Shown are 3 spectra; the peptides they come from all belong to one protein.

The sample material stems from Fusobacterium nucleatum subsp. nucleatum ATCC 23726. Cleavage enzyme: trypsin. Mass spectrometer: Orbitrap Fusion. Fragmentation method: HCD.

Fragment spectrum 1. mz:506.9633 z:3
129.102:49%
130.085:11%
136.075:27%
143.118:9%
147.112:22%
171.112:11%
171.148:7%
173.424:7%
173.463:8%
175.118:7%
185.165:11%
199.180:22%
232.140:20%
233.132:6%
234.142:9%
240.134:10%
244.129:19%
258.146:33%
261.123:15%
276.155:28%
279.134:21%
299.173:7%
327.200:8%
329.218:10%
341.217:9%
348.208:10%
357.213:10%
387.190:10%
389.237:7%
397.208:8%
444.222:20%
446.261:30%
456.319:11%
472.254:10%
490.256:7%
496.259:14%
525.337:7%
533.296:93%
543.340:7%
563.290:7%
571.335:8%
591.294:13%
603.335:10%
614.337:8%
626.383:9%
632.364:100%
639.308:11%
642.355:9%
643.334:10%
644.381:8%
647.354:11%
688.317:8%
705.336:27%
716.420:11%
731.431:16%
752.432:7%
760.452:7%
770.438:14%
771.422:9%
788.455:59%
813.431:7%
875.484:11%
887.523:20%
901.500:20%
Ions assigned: 147.112 -> y1 +K | 276.155 -> y2 +E | 389.237 -> y3 +I | 446.261 -> y4 +G | 533.296 -> y5 +S | 632.364 -> y6 +V | 875.484 -> y9 +SGV | 456.319 -> b4 | 731.431 -> b7 +STS | 788.455 -> b8 +G | 887.523 -> b9 +V | 129.102 -> y1-H2O | 130.085 -> y1-NH3 | 258.146 -> y2-H2O | 525.337 -> b5-H2O | 626.383 -> b6-H2O | 357.213 -> b7-H2O^2 | 770.438 -> b8-H2O | 771.422 -> b8-NH3 | 143.118 -> int GI-CO | 171.112 -> int GI | 244.129 -> int SGV | 387.190 -> int SGIE
Interpretation: KITISTSGVVSGIEK - confident, 99%

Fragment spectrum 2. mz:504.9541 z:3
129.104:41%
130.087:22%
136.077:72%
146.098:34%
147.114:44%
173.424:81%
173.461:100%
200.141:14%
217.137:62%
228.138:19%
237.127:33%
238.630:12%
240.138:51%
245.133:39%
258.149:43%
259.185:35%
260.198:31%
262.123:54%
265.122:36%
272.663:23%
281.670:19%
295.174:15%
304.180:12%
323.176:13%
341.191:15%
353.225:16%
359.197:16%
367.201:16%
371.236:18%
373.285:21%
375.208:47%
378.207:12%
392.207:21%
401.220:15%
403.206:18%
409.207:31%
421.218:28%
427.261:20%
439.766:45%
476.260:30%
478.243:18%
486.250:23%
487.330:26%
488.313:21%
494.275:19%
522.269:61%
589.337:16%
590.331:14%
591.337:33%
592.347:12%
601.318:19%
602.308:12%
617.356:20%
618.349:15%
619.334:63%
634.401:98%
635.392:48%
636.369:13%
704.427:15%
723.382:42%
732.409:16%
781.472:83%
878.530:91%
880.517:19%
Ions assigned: 147.114 -> y1 +K | 260.198 -> y2 +L | 373.285 -> y3 +L | 487.330 -> y4 +N | 634.401 -> y5 +F | 781.472 -> y6 +F | 878.530 -> y7 +P | 439.766 -> y7^2 | 258.149 -> b2 +EK | 359.197 -> b3 +T | 522.269 -> b4 +Y | 732.409 -> b6 +IP | 129.104 -> y1-H2O | 130.087 -> y1-NH3 | 240.138 -> b2-H2O | 341.191 -> b3-H2O | 375.208 -> int FNL | 378.207 -> int TYI | 619.334 -> int PFFNL | 136.077 -> imm(Y)
Interpretation: EKTYIPFFNLLK - confident, 99%

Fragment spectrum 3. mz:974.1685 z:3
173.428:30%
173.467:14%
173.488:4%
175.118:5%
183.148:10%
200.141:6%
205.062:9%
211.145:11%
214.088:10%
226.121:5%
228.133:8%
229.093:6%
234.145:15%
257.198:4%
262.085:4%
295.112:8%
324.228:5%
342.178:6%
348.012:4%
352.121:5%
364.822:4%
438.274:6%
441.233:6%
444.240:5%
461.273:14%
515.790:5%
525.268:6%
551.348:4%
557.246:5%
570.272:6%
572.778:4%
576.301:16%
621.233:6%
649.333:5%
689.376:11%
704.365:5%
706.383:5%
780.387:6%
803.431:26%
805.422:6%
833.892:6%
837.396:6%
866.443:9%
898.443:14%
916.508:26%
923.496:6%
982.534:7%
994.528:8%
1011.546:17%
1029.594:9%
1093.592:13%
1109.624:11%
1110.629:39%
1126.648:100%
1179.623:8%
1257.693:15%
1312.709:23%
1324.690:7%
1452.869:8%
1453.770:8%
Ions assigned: 234.145 -> y2 +SK | 461.273 -> y4 +NL | 576.301 -> y5 +D | 689.376 -> y6 +I | 803.431 -> y7 +N | 916.508 -> y8 +L | 1029.594 -> y9 +L | 1126.648 -> y10 +P | 1312.709 -> y12 +GE | 257.198 -> b2 +KK | 1011.546 -> b9 | 1110.629 -> b10 +V | 1257.693 -> b11 +F | 444.240 -> y4-NH3 | 1109.624 -> y10-NH3 | 441.233 -> b8-NH3^2 | 994.528 -> b9-NH3 | 1093.592 -> b10-NH3 | 183.148 -> int PL-CO | 200.141 -> int NL-CO | 205.062 -> int M[Oxidation]G | 211.145 -> int PL | 228.133 -> int NL | 229.093 -> int NN | 262.085 -> int GM[Oxidation]G | 295.112 -> int FM[Oxidation] | 324.228 -> int PLL | 342.178 -> int NLN | 438.274 -> int PLLN
Interpretation: KKGENLNNLVFM[Oxidation]GM[Oxidation]GEPLLNIDNLSK - confident, 99%

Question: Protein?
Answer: Probable dual-specificity RNA methyltransferase RlmN (rlmN, Q8RFZ9).

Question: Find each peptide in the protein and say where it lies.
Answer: EKTYIPFFNLLK (61-72), KKGENLNNLVFMGMGEPLLNIDNLSK (157-182), KITISTSGVVSGIEK (199-213).

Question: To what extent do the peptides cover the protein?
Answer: 53 out of 358 residues (15%).